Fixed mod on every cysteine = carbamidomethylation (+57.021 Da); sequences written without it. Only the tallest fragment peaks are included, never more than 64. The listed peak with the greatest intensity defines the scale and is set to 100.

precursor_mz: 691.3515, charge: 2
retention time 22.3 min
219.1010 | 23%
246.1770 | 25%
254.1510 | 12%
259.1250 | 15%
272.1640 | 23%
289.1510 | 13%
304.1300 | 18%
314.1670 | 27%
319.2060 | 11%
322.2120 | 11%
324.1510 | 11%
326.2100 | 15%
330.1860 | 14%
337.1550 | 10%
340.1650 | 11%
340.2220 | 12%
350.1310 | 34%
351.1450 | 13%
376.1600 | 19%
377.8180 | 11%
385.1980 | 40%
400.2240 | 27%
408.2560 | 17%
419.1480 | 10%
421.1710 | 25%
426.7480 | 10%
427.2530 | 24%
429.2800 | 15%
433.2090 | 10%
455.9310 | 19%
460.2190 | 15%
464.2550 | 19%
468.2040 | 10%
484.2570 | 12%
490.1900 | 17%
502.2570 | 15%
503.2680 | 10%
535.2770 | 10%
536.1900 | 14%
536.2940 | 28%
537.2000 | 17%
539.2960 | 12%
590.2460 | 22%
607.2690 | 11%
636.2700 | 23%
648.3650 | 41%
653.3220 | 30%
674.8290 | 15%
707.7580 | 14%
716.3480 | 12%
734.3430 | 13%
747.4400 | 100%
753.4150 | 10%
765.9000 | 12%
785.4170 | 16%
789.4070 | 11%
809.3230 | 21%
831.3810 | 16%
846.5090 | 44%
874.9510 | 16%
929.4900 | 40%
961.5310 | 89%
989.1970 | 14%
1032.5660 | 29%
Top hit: SDFADVVLASMVK
Confidence: 99%
Alternatives: n/a
Modified residues: none
Elemental formula: C61H100N14O20S
Monoisotopic mass: 1380.6959 Da
Precursor mass error: -5.4 ppm
Share of listed intensity explained: 38%
Bond coverage: 8 of 12
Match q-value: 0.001
Organism: Halobacterium salinarum
Residues the ladder does not order: S1-F3, S10-M11, V12-K13
Fragment annotation:
  246.1770 y2+
  464.2550 y4+
  535.2770 y5+
  648.3650 y6+
  747.4400 y7+
  846.5090 y8+
  961.5310 y9+
  1032.5660 y10+
  350.1310 b3+
  421.1710 b4+
  536.1900 b5+
  734.3430 b7+
  314.1670 internal DVV
  427.2530 internal DVVL

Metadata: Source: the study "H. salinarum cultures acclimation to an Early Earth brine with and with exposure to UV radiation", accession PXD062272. The sample material stems from Halobacterium salinarum NRC-1. The study tests whether acclimation of Halobacterium salinarum to Early Earth and Mars analogue brines changes cell envelope composition and affects how well envelope proteins survive UV irradiation in brine. Cell envelope extracts from control and brine-acclimated cultures were incubated in a chaotropic brine (E2), with or without UV exposure, and their proteins were profiled by LC-MS/MS. Enzyme used for proteolysis: trypsin. Instrument used: maXis.